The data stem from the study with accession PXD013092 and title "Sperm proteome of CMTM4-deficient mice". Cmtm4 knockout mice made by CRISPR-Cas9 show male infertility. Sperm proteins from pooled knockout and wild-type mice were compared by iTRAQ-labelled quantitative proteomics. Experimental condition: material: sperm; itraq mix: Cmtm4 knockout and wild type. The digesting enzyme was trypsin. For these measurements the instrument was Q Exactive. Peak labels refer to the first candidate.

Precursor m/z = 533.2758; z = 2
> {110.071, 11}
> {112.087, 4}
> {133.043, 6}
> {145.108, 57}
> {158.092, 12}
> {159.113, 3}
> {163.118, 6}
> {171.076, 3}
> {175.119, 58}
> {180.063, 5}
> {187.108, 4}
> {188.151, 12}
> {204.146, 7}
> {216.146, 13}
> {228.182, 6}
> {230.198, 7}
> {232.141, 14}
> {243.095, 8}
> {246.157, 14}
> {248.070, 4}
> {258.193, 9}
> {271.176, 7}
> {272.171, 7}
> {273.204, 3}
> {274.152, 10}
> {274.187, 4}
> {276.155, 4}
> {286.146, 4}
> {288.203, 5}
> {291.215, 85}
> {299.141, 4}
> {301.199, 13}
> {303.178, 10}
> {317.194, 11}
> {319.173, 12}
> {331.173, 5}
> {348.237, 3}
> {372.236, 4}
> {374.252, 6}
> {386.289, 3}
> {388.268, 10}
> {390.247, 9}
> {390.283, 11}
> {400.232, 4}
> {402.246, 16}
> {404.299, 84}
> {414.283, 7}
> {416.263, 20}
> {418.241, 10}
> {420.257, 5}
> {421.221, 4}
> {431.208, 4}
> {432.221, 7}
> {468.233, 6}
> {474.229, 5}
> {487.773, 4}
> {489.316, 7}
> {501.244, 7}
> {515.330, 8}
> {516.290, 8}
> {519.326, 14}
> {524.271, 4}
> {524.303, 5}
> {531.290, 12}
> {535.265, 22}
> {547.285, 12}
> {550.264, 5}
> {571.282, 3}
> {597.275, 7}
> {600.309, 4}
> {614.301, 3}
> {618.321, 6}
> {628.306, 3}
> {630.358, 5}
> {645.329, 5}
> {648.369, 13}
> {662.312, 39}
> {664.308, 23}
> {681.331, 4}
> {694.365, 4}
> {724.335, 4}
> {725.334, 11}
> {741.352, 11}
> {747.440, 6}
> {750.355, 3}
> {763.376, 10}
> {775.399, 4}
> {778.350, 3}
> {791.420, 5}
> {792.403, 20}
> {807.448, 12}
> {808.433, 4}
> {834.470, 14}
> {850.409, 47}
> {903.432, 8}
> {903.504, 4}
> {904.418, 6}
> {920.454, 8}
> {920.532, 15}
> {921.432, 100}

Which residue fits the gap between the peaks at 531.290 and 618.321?
The distance between the peaks is 87.031, which fits the residue mass of serine (S), 87.032.

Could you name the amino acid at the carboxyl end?
Arginine, written R.

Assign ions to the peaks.
175.119 -> y1, 288.203 -> y2, 535.265 -> y4, 664.308 -> y5, 763.376 -> y6, 850.409 -> y7, 216.146 -> b1, 303.178 -> b2, 402.246 -> b3, 531.290 -> b4, 618.321 -> b5, 778.350 -> b6, 158.092 -> y1-NH3, 271.176 -> y2-NH3, 431.208 -> y3-NH3, 600.309 -> b5-H2O, 188.151 -> a1, 374.252 -> a3, 750.355 -> a6, 524.271 -> precursor-H2O++, 112.087 -> imm(R-NH3), 133.043 -> imm(C(cam)), 145.108 -> whole tag

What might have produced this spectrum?
[iTRAQ4plex]-ASVESC[Carbamidomethyl]IR
P(correct): 0.99

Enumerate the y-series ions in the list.
y1, y2, y4, y5, y6 and y7.

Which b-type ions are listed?
b1, b2, b3, b4, b5 and b6.

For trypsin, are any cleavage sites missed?
No, none.

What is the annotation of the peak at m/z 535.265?
At m/z 535.265: y4, corresponding to the last 4 residues (SCIR), charge 1+.